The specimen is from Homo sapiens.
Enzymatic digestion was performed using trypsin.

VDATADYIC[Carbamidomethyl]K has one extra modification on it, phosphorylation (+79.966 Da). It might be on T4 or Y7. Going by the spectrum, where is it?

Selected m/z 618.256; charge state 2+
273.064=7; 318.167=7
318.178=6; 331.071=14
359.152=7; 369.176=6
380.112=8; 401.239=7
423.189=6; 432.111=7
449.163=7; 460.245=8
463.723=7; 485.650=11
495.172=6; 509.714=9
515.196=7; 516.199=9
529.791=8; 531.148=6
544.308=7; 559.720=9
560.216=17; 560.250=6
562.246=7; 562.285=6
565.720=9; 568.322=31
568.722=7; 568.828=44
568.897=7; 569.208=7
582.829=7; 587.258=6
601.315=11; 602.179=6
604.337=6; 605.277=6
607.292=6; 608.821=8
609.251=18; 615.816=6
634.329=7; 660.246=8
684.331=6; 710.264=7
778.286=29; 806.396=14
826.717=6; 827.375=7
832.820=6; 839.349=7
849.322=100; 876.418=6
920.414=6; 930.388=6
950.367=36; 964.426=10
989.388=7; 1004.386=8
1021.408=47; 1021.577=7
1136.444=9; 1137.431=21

A fit to y5 at 778.286 and y6 at 849.322 is obtained with Y7 and not with T4. Answer: Y7 (VDATADY[Phospho]IC[Carbamidomethyl]K).

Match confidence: confident, 99%
Peak labels: y6 = 849.322, y8 = 1021.408, y7 = 950.367, y5 = 778.286, parent-18^2 = 609.251, y9-18^2 = 559.720, y9 = 1136.444, y8-17 = 1004.386, y9^2 = 568.722, b4-18 = 369.176, int(TADY[Phospho]) = 531.148